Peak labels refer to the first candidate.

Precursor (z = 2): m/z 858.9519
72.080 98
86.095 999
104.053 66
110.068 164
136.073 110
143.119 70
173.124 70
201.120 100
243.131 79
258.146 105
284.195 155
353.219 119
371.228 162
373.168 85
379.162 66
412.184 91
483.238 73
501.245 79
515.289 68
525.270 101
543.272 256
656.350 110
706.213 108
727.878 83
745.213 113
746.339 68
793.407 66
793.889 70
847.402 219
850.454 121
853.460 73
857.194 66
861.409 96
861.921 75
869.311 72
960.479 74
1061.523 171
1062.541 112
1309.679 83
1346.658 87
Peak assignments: 501.245 = y4; 746.339 = y7 +SAS; 847.402 = y8 +T; 960.479 = y9 +L; 1061.523 = y10 +T; 1346.658 = y13 +GDI; 284.195 = b3 +LGI; 371.228 = b4 +S; 543.272 = b6 +GD; 656.350 = b7 +I; 727.878 = b15++; 793.407 = b16++ +M; 483.238 = y4-H2O; 353.219 = b4-H2O; 525.270 = b6-H2O; 143.119 = a2; 373.168 = internal-ISGD; 86.095 = imm. L/I; 104.053 = imm. M
Candidate: LGISGDITLTSASHTMI - 99%
Chemical formula: C73H125N19O26S
Monoisotopic mass: 1715.8764 Da
Share of listed intensity explained: 61%
Backbone bonds with an ion: 10 of 16
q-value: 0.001
Order taken from the database: L1-I3, G5-D6, S11-S13, H14-T15

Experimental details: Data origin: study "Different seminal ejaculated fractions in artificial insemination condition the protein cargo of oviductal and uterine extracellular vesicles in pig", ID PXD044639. Species sampled: Sus scrofa domesticus. Experimental condition: strain: Large White x Landrace crossbred sows; time: day 6 after onset of estrus or insemination; method: Agilent 6550 Q-TOF, reversed-phase C18, positive ESI, auto MS/MS. The sample was digested using trypsin. How were the ions fragmented? By CID.